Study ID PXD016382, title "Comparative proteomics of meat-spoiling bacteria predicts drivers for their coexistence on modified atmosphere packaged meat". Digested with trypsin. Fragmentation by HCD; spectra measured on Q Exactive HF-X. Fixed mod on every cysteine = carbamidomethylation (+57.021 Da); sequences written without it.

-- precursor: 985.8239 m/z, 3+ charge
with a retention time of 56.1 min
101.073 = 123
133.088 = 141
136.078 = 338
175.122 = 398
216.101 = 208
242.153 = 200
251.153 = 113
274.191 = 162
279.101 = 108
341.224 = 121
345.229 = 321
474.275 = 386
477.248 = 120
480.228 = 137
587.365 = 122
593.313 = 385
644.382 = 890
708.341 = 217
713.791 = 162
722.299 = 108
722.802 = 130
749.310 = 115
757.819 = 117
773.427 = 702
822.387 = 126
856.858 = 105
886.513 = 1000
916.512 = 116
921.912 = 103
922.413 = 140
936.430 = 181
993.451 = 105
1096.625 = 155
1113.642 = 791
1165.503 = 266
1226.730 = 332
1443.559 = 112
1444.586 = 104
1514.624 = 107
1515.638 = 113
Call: HLNDIDNNGGDYDASQIQVLEGLEAVR
Probability: 0.99
Other possibilities: none close
Modified residues: none | Formula: C124H195N37O47 | Theoretical neutral mass: 2954.4006 Da | Backbone bonds with an ion: 20 of 26 | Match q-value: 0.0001 | Protein: DNA gyrase subunit B (gyrB, A0A1D2L125) | Protein positions: 5-31 | Taxon: Brochothrix thermosphacta | Measured neutral mass: 2954.450 Da | Order not shown by the fragments: H1-L2, N3-D4, G10-D11, Y12-D13, S15-Q16, Q18-V19
Fragment matches: 101.073 = imm Q | 136.078 = imm Y | 175.122 = y1 | 216.101 = int(SQ) | 242.153 = int(QI) | 251.153 = b2 | 274.191 = y2 | 279.101 = int(DY) | 341.224 = int(IQV) | 345.229 = y3 | 474.275 = y4 | 480.228 = b4 | 587.365 = y5 | 593.313 = b5 | 644.382 = y6 | 708.341 = b6 | 713.791 = b13-NH3++ | 722.299 = b13++ | 722.802 = b13++ iso1 | 749.310 = b14-NH3++ | 757.819 = b14++ | 773.427 = y7 | 822.387 = b7 | 856.858 = b16-NH3++ | 886.513 = y8 | 921.912 = b17++ | 922.413 = b17++ iso1 | 936.430 = b8 | 993.451 = b9 | 1096.625 = y10-NH3 | 1113.642 = y10 | 1165.503 = b11 | 1226.730 = y11 | 1514.624 = b14 | 1515.638 = b14 iso1